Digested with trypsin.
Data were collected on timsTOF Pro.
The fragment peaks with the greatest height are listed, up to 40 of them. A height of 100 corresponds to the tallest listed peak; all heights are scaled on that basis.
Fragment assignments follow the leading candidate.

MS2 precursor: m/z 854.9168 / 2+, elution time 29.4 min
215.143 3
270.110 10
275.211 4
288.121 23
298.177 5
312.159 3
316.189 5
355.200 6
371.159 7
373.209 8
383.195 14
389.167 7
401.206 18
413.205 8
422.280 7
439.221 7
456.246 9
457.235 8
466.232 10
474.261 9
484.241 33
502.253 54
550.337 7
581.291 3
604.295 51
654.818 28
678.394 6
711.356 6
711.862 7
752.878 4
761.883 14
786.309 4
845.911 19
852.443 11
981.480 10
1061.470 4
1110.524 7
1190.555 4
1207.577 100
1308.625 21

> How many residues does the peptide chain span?
Residue count: 14.

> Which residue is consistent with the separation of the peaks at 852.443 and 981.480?
The separation is 129.037, consistent with glutamate (E) at residue mass 129.043.

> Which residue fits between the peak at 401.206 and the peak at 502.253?
Here the gap is 101.047, a match for threonine (T) with its residue mass of 101.048.

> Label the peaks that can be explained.
y2 at 275.211; y3 at 422.280; y4 at 550.337; y5 at 678.394; y6 at 852.443; y7 at 981.480; y8 at 1110.524; y9 at 1207.577; y9^2 at 604.295; y10 at 1308.625; y10^2 at 654.818; y11^2 at 711.356; y12^2 at 761.883; b3 at 288.121; b4 at 401.206; b5 at 502.253; y9-17 at 1190.555; y12-18^2 at 752.878; b3-18 at 270.110; b4-18 at 383.195; b5-18 at 484.241; b6-18 at 581.291; a4 at 373.209; precursor-18^2 at 845.911; internal-TLT-18 at 298.177; internal-TLT at 316.189; internal-PEEC[Propionamide]QQ at 786.309; y11^2 iso1 at 711.862

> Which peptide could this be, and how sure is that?
ADTLTPEEC[Propionamide]QQFKK [99%]

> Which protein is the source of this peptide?
Septin-7 (SEPTIN7, Q16181), residues 196 to 209.

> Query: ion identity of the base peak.
mz=1207.577; ion=y9; description=the last 9 residues (PEECQQFKK), charge 1+

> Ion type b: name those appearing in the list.
b3, b4 and b5.